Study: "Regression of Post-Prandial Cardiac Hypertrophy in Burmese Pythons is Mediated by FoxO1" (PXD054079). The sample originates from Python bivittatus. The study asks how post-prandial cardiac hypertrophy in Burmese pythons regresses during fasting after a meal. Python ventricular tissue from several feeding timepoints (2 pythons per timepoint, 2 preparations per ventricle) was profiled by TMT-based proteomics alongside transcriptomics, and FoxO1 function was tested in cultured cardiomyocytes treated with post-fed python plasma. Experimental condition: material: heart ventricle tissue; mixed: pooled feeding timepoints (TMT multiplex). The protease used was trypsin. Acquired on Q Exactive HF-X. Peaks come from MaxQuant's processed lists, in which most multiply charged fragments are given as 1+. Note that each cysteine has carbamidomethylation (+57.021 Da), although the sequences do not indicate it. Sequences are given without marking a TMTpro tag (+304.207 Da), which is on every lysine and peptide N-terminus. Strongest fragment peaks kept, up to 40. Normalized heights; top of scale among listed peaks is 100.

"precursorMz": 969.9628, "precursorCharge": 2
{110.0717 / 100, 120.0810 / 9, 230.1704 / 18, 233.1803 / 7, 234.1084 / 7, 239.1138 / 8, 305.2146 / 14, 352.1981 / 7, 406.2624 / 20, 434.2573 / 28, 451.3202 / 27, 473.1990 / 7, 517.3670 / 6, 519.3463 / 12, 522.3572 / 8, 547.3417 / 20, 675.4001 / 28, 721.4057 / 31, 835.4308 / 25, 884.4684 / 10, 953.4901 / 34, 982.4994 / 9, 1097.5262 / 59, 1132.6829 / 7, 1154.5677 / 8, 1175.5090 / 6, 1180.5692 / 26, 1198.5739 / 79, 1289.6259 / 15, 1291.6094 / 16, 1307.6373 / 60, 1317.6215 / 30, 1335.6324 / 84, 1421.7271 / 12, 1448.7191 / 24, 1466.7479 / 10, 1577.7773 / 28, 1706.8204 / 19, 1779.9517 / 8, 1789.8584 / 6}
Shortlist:
#1 EIQCFN[Deamidated]THIQETN - 99%
PTMs: deamidation on N6
Calculated monoisotopic mass: 1937.9114 Da
Mass error: -0.2 ppm
Share of listed intensity explained: 70%
Protein match: Microtubule-associated protein (MAP4, A0A9F2WG23)
Species: Python bivittatus
Order not fixed by the main ion series: Q10-E11, T12-N13
Matched peaks:
y2 +TN 234.11
b1 +E 434.26
b2 +I 547.34
b3 +Q 675.40
b4 +C 835.43
b5 +F 982.50
b6 +N[Deamidated] 1097.53
b7 +T 1198.57
b8 +H 1335.63
b9 +I 1448.72
y4-H2O 473.20
b7-H2O 1180.57
b8-H2O 1317.62
a1 406.26
a2 519.35
a8 1307.64
int. TH 239.11
int. THI 352.20
imm(H) 110.07
imm(F) 120.08
cleaved tag 305.21